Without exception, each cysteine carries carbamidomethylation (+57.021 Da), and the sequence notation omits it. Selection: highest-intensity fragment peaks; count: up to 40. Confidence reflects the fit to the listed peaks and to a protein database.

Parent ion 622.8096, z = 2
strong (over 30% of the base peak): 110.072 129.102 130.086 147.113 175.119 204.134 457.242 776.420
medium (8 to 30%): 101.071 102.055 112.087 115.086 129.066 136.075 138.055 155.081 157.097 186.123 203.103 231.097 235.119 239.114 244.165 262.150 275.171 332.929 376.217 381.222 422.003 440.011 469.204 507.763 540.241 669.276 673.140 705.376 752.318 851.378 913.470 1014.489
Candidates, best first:
1. TETHAETVTAGK (99%)
Chemical formula: C51H85N15O21
Precursor error: +0.2 ppm
Protein match: Transcription factor 20 (TCF20, Q9UGU0)
Location: 1447-1458
Neutral mass: 1243.605 Da
Stretches of unproven order: T1-E2, T7-V8
Assignments: y_1-H2O = 129.10, Imm-H = 110.07, y_9++ = 457.24, y_8 = 776.42, y_1 = 147.11, y_2 = 204.13, y_1-NH3 = 130.09, int(TH) = 239.11, y_3 = 275.17, y_10++ = 507.76, int(AG-CO) = 101.07, b_2 = 231.10, y_4 = 376.22, Imm-E = 102.06, b_4 = 469.20, b_6 = 669.28, a_2 = 203.10, y_7 = 705.38, b_5 = 540.24, b_7-H2O = 752.32, int(AG) = 129.07, y_2-H2O = 186.12, y_9 = 913.47

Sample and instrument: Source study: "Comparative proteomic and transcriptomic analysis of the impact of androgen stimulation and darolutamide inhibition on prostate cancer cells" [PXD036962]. Organism(s): Homo sapiens. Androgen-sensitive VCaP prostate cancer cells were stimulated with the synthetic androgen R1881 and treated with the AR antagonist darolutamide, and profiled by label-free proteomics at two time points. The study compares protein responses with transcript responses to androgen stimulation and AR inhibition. VCaP cells lysed in 5% SDS, trypsin digestion (S-trap), high-pH reverse phase fractionation into 6 fractions, 2 h nanoLC-MS/MS on Q Exactive Plus, label-free quantification with MaxQuant. Sample conditions: strain: VCaP; material: prostate cancer cell line. The proteins were cleaved with trypsin. Acquisition: HCD on Q Exactive Plus.